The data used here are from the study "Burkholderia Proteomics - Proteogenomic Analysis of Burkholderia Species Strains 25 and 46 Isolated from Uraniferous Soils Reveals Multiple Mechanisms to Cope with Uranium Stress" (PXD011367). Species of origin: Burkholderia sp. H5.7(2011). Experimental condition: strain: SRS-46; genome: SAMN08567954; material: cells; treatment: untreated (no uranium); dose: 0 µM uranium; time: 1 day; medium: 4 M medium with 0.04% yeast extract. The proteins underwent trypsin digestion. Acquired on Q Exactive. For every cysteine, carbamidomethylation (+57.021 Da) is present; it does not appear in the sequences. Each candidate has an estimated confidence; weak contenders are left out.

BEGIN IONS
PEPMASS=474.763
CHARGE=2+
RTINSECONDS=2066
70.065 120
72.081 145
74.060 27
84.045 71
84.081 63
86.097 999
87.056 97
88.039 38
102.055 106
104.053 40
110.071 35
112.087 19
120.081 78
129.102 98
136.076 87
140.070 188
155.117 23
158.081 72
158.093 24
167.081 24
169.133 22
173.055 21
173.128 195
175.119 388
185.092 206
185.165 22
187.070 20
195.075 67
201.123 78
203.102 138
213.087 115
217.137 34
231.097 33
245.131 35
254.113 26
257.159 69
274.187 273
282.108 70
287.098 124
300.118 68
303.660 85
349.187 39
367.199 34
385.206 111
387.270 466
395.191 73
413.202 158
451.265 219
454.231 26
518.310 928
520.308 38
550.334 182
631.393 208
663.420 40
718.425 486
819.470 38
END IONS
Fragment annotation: 175.119 -> y1 | 274.187 -> y2 | 387.270 -> y3 | 518.310 -> y4 | 631.393 -> y5 | 718.425 -> y6 | 819.470 -> y7 | 231.097 -> b2 | 158.093 -> y1-NH3 | 257.159 -> y2-NH3 | 213.087 -> b2-H2O | 300.118 -> b3-H2O | 413.202 -> b4-H2O | 102.055 -> a1 | 203.102 -> a2 | 173.128 -> internal SL-CO | 201.123 -> internal SL | 217.137 -> internal LM-CO | 245.131 -> internal LM | 72.081 -> imm(V) | 74.060 -> imm(T) | 84.045 -> imm(E-H2O) | 86.097 -> imm(L/I) | 104.053 -> imm(M) | 112.087 -> imm(R-NH3)
Proposed sequence: ETSLMIVR - 0.99
PTMs: none | Elemental formula: C40H73N11O13S | Intensity explained: 69% | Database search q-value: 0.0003 | Observed mass: 947.511 Da | Residues whose order the peaks leave open: none